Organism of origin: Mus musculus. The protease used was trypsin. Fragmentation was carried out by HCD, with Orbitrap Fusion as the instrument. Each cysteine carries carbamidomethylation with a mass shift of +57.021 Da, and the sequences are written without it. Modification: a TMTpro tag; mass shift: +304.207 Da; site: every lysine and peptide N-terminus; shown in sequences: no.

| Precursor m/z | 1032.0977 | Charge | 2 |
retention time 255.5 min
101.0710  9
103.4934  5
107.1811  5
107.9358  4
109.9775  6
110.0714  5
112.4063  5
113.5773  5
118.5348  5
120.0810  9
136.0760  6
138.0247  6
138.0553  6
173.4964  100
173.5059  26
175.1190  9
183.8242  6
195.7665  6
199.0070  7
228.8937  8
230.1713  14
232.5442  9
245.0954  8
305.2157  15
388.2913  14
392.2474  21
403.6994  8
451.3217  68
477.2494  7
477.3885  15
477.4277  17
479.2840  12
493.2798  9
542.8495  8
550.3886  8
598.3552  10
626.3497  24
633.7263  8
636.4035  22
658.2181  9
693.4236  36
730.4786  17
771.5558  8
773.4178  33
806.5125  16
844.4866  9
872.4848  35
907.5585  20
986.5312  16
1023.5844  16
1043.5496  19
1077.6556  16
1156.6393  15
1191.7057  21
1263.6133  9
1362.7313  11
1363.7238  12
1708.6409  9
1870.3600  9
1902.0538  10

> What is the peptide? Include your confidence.
SSFFVNGLTLGGQK (confidence 99%)

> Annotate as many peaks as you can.
Q immonium: 101.0710
F immonium: 120.0810
whole tag: 305.2157
b1: 392.2474
y1: 451.3217
b2: 479.2840
a3: 598.3552
b3: 626.3497
y3: 636.4035
y4: 693.4236
b4: 773.4178
y5: 806.5125
a5: 844.4866
b5: 872.4848
y6: 907.5585
b6: 986.5312
p-NH3(2+): 1023.5844
b7: 1043.5496
y8: 1077.6556
b8: 1156.6393
y9: 1191.7057

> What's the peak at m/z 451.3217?
At m/z 451.3217 the ion is y1, which denotes the last residue (K), charge 1+.

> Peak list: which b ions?
b1, b2, b3, b4, b5, b6, b7 and b8.

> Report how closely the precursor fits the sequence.
The calculated m/z comes out at 1032.0927, for an error of +4.9 ppm.